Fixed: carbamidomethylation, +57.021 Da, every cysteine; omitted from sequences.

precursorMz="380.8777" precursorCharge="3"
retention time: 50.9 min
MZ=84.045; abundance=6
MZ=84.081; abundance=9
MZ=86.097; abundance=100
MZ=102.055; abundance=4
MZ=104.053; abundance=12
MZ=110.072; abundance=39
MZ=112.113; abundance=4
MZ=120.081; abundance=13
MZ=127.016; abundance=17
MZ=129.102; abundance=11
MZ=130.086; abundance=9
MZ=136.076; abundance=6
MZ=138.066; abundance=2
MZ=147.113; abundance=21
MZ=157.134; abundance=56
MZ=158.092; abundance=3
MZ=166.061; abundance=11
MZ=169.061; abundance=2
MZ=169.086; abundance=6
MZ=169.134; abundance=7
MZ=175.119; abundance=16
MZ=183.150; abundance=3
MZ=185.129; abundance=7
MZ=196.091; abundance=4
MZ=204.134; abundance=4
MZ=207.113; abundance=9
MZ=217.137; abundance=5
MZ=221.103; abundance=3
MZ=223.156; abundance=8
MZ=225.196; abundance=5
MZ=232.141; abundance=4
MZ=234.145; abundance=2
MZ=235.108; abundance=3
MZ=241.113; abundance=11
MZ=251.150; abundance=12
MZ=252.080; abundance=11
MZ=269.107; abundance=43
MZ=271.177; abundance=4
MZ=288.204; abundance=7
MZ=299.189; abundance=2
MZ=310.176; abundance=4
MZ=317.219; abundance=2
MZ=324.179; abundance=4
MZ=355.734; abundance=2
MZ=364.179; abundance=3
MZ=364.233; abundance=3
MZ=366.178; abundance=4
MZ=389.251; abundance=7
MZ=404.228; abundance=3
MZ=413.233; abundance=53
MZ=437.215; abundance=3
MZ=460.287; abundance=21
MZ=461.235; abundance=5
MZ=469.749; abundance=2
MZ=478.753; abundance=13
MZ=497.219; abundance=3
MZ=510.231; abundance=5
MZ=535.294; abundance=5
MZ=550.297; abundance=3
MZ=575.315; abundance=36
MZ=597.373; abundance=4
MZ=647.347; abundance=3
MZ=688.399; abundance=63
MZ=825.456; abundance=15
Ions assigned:
175.119 y(1)+ +R
288.204 y(2)+ +L
389.251 y(3)+ +T
460.287 y(4)+ +A
575.315 y(5)+ +N(+0.98)
688.399 y(6)+ +L
825.456 y(7)+ +H
413.233 y(7)++
478.753 y(8)++ +M
535.294 y(9)++ +L
185.129 b(2)+ +AL
158.092 y(1)-NH3+
271.177 y(2)-NH3+
404.228 y(7)-H2O++
469.749 y(8)-H2O++
157.134 a(2)+
223.156 internal-HL-CO
241.113 internal-MH-CO
251.150 internal-HL
269.107 internal-MH
366.178 internal-HLN(+0.98)
437.215 internal-HLN(+0.98)A
497.219 internal-MHLN(+0.98)
86.097 imm L/I
104.053 imm M
110.072 imm H
Proposed sequence: ALMHLN(+0.98)ATLR (99%)
PTMs: deamidation on N6 | Calculated monoisotopic mass: 1139.6121 Da | Error: -0.7 ppm | Matched intensity: 71% | From protein: Matrix metalloproteinase-23 (MMP23B, O75900) | Protein positions: 227-236 | Taxon: Homo sapiens | Measured neutral mass: 1139.611 Da | Residues whose order the peaks leave open: none

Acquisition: The biological material was derived from Homo sapiens. The sample: material: lung tissue; clinical group: adjacent non-malignant lung tissue; method: nanoLC-MS/MS, Q Exactive Plus, data-dependent, label-free. Protease for the digest: trypsin. Precursor fragmentation: HCD.